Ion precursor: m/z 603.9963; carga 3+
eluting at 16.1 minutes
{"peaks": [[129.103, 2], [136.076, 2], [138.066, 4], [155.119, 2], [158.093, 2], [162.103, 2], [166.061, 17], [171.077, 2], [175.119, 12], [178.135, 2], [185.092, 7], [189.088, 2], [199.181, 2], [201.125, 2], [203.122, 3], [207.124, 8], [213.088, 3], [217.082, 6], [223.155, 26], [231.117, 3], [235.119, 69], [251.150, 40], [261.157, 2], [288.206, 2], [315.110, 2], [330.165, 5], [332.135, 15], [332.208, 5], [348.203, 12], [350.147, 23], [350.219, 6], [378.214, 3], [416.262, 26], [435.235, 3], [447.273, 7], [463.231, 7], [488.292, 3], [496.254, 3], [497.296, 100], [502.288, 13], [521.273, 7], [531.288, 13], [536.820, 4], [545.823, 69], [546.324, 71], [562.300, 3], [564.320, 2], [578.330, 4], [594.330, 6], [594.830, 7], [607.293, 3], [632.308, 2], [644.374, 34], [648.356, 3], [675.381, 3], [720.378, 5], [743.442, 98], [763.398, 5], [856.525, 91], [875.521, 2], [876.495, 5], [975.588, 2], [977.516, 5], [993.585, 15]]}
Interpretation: LHNNQLISELESSVVK (90%)
Calculated mass: 1808.9632 Da | Precursor mass error: +2.1 ppm | Explained intensity: 12% | Cleavages seen: 5 of 15 | Residues whose order the peaks leave open: L1-H2, N3-Q5, S8-L10, E11-K16
Peak labels:
129.10 y1-18
223.16 a2
231.12 b4-18^2
251.15 b2
330.17 ISE internal
502.29 y5-17
607.29 b5
648.36 y6
720.38 b6
977.52 y9

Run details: Recorded for this sample: strain: H9c2. Digestion protease: trypsin. Fragmentation | HCD.